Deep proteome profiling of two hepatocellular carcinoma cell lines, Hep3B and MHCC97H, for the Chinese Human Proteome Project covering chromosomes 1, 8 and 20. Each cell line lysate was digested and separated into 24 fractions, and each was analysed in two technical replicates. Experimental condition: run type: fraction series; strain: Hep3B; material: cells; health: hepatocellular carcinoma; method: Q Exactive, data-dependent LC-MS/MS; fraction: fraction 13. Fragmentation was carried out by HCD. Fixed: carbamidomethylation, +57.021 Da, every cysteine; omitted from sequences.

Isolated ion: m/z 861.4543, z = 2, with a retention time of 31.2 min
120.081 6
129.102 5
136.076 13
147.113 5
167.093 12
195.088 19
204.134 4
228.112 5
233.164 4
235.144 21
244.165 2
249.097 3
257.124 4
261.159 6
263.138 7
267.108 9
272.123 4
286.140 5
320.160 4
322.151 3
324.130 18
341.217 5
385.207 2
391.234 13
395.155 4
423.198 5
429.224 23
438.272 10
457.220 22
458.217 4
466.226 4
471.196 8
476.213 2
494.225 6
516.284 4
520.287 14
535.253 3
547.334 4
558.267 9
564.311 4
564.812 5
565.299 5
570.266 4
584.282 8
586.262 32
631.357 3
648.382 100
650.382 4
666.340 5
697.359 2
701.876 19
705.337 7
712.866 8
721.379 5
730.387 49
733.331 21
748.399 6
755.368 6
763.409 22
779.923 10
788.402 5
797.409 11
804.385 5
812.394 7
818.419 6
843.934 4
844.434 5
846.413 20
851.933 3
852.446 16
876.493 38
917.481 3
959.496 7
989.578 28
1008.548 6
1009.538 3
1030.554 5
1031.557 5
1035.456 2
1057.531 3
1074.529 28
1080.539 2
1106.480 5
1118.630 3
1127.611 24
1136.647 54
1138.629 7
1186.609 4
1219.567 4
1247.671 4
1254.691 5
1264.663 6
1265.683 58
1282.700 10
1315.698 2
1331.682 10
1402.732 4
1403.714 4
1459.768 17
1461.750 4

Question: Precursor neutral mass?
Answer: Subtract 1.00728 from the m/z and multiply the result by 2: 1720.894 Da.

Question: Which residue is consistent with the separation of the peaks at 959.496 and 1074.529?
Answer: Spacing 115.033 -> aspartate (D), residue mass 115.027.

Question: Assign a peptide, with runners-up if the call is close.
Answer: {"YVGHEFILDTRPFK": "99%"}

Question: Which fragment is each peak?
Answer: y1+ = 147.113; y3+ = 391.234; y4+ = 547.334; y5+ = 648.382; y6+ = 763.409; y7+ = 876.493; y8+ = 989.578; y9+ = 1136.647; y10+ = 1265.683; y11+ = 1402.732; y11++ = 701.876; y12+ = 1459.768; y12++ = 730.387; y13++ = 779.923; b2+ = 263.138; b3+ = 320.160; b4+ = 457.220; b5+ = 586.262; b6+ = 733.331; b7+ = 846.413; b8+ = 959.496; b9+ = 1074.529; b11+ = 1331.682; b11++ = 666.340; b13++ = 788.402; y1-H2O+ = 129.102; y5-NH3+ = 631.357; y9-H2O+ = 1118.630; y10-H2O+ = 1247.671; y12-H2O++ = 721.379; a2+ = 235.144; a4+ = 429.224; a5+ = 558.267; a6+ = 705.337; a7+ = 818.419; parent-H2O++ = 852.446; internal GH-CO = 167.093; internal GH = 195.088; internal FI-CO = 233.164; internal HE-H2O = 249.097; internal FI = 261.159; internal HE = 267.108; internal GHE = 324.130; internal VGHE = 423.198; internal GHEF = 471.196; immonium F = 120.081; immonium Y = 136.076

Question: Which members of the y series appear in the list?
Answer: y1, y3, y4, y5, y6, y7, y8, y9, y10, y11, y12 and y13.